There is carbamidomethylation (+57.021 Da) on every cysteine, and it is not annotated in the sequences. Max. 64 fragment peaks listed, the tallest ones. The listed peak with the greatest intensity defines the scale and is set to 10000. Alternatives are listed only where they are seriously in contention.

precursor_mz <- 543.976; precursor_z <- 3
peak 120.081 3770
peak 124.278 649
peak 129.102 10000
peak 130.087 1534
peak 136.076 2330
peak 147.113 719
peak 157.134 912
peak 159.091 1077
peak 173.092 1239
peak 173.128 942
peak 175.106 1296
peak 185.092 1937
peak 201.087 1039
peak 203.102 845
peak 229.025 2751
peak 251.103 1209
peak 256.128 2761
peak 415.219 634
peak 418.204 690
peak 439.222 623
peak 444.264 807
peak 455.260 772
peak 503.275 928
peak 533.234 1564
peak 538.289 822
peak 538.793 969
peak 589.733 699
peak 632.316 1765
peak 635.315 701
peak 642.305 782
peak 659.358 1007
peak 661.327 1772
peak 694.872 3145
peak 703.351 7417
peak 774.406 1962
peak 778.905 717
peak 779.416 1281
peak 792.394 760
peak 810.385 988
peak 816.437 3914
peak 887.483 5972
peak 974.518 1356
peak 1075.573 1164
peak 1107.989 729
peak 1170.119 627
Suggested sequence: LKAEITSLLKDNER
How sure: 0.99
Competing matches: none found
Calculated monoisotopic mass: 1628.9097 Da | Matched intensity: 26% | Bond coverage: 9 of 13 | From protein: Ras-specific guanine nucleotide-releasing factor 1 (RASGRF1, Q13972) | Protein positions: 174-187
Peak assignments:
peak 120.081 3770 = none
peak 124.278 649 = none
peak 129.102 10000 = none
peak 130.087 1534 = none
peak 136.076 2330 = none
peak 147.113 719 = none
peak 157.134 912 = none
peak 159.091 1077 = none
peak 173.092 1239 = none
peak 173.128 942 = none
peak 175.106 1296 = none
peak 185.092 1937 = none
peak 201.087 1039 = none
peak 203.102 845 = none
peak 229.025 2751 = none
peak 251.103 1209 = none
peak 256.128 2761 = none
peak 415.219 634 = internal AEIT
peak 418.204 690 = y3
peak 439.222 623 = none
peak 444.264 807 = none
peak 455.260 772 = none
peak 503.275 928 = none
peak 533.234 1564 = y4
peak 538.289 822 = y9 2+
peak 538.793 969 = y9 2+ 13C
peak 589.733 699 = none
peak 632.316 1765 = none
peak 635.315 701 = none
peak 642.305 782 = none
peak 659.358 1007 = y11 2+
peak 661.327 1772 = y5
peak 694.872 3145 = y12 2+
peak 703.351 7417 = none
peak 774.406 1962 = y6
peak 778.905 717 = none
peak 779.416 1281 = none
peak 792.394 760 = none
peak 810.385 988 = none
peak 816.437 3914 = none
peak 887.483 5972 = y7
peak 974.518 1356 = y8
peak 1075.573 1164 = y9
peak 1107.989 729 = none
peak 1170.119 627 = none

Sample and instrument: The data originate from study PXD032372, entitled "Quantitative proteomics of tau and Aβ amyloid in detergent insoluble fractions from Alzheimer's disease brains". The sample derives from Homo sapiens. Recorded for this sample: material: frontal cortex; clinical group: Alzheimer's disease. For digestion, trypsin was used. The peptide ions were fragmented by HCD; the mass spectrometer was Orbitrap Eclipse.